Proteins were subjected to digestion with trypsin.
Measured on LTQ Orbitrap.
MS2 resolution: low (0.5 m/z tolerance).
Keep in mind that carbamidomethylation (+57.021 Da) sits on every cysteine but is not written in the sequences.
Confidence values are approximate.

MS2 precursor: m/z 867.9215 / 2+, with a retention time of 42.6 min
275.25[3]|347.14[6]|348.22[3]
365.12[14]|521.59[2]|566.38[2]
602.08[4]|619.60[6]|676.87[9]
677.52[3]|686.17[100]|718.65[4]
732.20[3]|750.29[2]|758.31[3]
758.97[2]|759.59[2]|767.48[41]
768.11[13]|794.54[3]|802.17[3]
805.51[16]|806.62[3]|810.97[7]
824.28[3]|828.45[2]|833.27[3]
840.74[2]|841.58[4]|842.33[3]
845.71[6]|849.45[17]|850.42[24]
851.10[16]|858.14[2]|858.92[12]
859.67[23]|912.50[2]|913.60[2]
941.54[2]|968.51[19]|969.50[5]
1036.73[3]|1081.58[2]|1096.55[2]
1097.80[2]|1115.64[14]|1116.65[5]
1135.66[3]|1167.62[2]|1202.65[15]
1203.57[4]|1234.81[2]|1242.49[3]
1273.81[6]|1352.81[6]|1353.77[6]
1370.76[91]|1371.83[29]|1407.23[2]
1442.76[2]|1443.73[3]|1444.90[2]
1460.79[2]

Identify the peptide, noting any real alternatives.
NSYPASFYSVNTEKK (99%)

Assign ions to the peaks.
275.25 -> y2, 619.60 -> y5, 718.65 -> y6, 805.51 -> y7, 968.51 -> y8, 1115.64 -> y9, 1202.65 -> y10, 1273.81 -> y11, 1370.76 -> y12, 686.17 -> y12++, 810.97 -> y14++, 365.12 -> b3, 1460.79 -> b13, 1352.81 -> y12-H2O, 1353.77 -> y12-NH3, 676.87 -> y12-H2O++, 347.14 -> b3-H2O, 750.29 -> b7-NH3, 912.50 -> b8-H2O, 1442.76 -> b13-H2O, 1443.73 -> b13-NH3, 767.48 -> b7 or y13++, 858.92 -> parent-H2O++, 806.62 -> y7 13C, 969.50 -> y8 13C, 1203.57 -> y10 13C, 1371.83 -> y12 13C, 1444.90 -> b13-NH3 13C

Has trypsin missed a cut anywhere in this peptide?
Missed sites: 1, after K14.

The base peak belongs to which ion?
What appears at m/z 686.17 is y12++, namely the last 12 residues (PASFYSVNTEKK), charge 2+.